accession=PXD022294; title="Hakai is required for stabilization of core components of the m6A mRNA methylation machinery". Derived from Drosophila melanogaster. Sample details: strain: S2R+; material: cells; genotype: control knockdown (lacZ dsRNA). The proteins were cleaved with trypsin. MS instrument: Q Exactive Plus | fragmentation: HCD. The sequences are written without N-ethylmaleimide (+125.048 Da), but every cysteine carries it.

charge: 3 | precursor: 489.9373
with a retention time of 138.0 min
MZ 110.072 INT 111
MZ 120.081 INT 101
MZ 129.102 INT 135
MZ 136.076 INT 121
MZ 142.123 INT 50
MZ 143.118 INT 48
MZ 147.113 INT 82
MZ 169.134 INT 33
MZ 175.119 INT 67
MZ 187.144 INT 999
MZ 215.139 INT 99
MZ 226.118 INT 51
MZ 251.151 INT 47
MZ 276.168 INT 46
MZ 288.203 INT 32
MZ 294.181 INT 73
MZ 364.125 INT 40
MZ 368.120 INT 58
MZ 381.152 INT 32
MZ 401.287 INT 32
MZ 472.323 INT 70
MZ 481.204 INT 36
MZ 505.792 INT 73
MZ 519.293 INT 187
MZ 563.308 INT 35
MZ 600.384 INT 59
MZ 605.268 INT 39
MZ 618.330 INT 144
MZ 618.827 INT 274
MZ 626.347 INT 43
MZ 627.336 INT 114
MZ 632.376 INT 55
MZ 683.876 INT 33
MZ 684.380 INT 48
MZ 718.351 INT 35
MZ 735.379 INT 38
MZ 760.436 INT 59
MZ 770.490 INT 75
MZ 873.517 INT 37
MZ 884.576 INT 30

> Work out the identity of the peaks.
147.113 [y1 +K], 294.181 [y2 +F], 519.293 [y4 +PQ], 632.376 [y5 +L], 760.436 [y6 +Q], 873.517 [y7 +L], 505.792 [y8++ +H], 563.308 [y9++ +D], 627.336 [y10++ +Q], 683.876 [y11++ +I], 215.139 [b2 +TI], 129.102 [y1-H2O], 276.168 [y2-H2O], 618.330 [y10-H2O++], 618.827 [y10-NH3++], 187.144 [a2], 226.118 [PQ internal], 251.151 [HL internal], 381.152 [QDH internal], 110.072 [Imm-H], 120.081 [Imm-F], 684.380 [y11++ isotope]

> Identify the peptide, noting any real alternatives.
TIQDHLQLPQFK, probability 99%
Likely co-fragmented peptide: TIDDHLAVQAIIR (3+, m/z 488.94): 175.119 [y1], 288.203 [y2], 401.287 [y3], 472.323 [y4], 600.384 [y5], 770.490 [y7]